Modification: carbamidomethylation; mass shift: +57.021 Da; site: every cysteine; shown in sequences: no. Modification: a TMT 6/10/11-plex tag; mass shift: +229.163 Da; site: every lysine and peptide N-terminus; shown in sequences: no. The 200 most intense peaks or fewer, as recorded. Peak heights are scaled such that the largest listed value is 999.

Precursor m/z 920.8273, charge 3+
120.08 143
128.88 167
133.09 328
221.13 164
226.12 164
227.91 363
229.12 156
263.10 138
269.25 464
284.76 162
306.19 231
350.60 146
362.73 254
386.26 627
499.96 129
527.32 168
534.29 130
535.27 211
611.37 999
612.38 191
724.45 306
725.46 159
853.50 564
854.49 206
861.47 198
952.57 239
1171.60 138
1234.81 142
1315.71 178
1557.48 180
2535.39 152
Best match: GVPQIEVTFDIDANGILSVTATDR
Match probability: 0.90
Calculated mass: 2759.4544 Da
Precursor mass error: +2.0 ppm
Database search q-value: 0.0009
Protein's organism: Homo sapiens
Neutral mass: 2759.460 Da
Order not fixed by the main ion series: G1-V2, P3-Q4, T8-D10, I11-R24
Labelled peaks: imm F = 120.08, PQ internal = 226.12, EV internal = 229.12, FD internal = 263.10, b2 = 386.26, b4 = 611.37, b4 isotope = 612.38, b5 = 724.45, b5 isotope = 725.46, b6 = 853.50, b7 = 952.57, b10 = 1315.71

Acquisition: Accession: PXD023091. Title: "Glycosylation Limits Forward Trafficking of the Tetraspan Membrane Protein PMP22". The sample was obtained from Homo sapiens. Digestion was done with trypsin. Tandem mass spectra were obtained by HCD.